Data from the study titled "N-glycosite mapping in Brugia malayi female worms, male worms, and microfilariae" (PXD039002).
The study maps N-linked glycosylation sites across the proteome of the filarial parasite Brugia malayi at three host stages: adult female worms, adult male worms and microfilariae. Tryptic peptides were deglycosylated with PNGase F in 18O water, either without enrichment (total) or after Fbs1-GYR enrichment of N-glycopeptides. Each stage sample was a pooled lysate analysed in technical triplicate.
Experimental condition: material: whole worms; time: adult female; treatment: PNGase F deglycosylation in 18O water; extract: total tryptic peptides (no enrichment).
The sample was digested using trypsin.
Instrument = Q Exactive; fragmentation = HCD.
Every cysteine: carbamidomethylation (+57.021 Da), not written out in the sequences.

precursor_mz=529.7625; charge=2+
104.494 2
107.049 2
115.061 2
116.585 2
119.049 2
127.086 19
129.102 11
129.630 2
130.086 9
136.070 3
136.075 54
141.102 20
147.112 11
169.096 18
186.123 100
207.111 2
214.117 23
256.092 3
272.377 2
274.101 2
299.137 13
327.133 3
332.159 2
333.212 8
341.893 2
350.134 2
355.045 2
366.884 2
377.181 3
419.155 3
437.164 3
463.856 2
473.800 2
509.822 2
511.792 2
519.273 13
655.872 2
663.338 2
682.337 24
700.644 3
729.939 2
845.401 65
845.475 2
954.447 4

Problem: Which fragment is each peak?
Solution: 147.112 (y1 +K) | 333.212 (y3 +SV) | 519.273 (y5 +AD) | 682.337 (y6 +Y) | 845.401 (y7 +Y) | 214.117 (b2 +NV) | 377.181 (b3 +Y) | 129.102 (y1-H2O) | 130.086 (y1-NH3) | 186.123 (a2) | 256.092 (int(ADS-H2O)) | 274.101 (int(ADS)) | 299.137 (int(YY-CO)) | 327.133 (int(YY)) | 350.134 (int(YAD)) | 437.164 (int(YADS)) | 136.075 (Y immonium)

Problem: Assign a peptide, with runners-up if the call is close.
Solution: NVYYADSVK (prob. 99%)

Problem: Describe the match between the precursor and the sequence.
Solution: The computed m/z is 529.7613; the error is therefore +2.3 ppm.

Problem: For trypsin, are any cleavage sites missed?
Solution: Zero.